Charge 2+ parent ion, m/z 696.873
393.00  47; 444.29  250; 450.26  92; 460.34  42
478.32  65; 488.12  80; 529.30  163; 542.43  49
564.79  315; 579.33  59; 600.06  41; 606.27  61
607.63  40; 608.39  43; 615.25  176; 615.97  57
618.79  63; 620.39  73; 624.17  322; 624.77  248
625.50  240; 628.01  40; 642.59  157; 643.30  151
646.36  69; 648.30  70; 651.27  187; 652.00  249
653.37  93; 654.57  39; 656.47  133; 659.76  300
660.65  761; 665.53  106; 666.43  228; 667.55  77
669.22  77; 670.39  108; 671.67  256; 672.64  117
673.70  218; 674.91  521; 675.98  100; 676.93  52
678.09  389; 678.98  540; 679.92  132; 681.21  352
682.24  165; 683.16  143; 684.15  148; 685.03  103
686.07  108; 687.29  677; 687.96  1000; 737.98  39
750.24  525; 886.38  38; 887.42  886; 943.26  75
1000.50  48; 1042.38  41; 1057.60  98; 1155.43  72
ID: YTAGIHGNEVLGR[+6.0201]
Confidence: high, 99%
Not ruled out: nothing close
Mods: a heavy SILAC label on R13 | Calculated mass: 1391.7253 Da | Backbone bonds with an ion: 9 of 12 | Protein: Adipocyte enhancer-binding protein 1 (Aebp1, Q640N1) | Protein's organism: Mus musculus
Annotation:
  393.00 b4
  444.29 y8++
  450.26 y4
  478.32 a5
  488.12 b5-H2O
  529.30 y10++
  564.79 y11++
  579.33 y5
  615.25 y12++ or a6
  643.30 b6
  687.96 precursor-H2O++
  750.24 y7
  887.42 y8
  943.26 b9
  1000.50 y9
  1042.38 b10
  1057.60 y10
  1155.43 b11

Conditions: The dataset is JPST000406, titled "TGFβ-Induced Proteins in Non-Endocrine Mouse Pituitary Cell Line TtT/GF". The sample under study is from Mus musculus. The sample: strain: TtT/GF; material: cultured cells; silac mix: vehicle (light) and SB431542 TGFβ receptor I inhibitor (heavy); fraction: fraction 14. Proteolysis was carried out with trypsin. Mass spectrometer used: LTQ Orbitrap. Fragment tolerance: 0.5 m/z.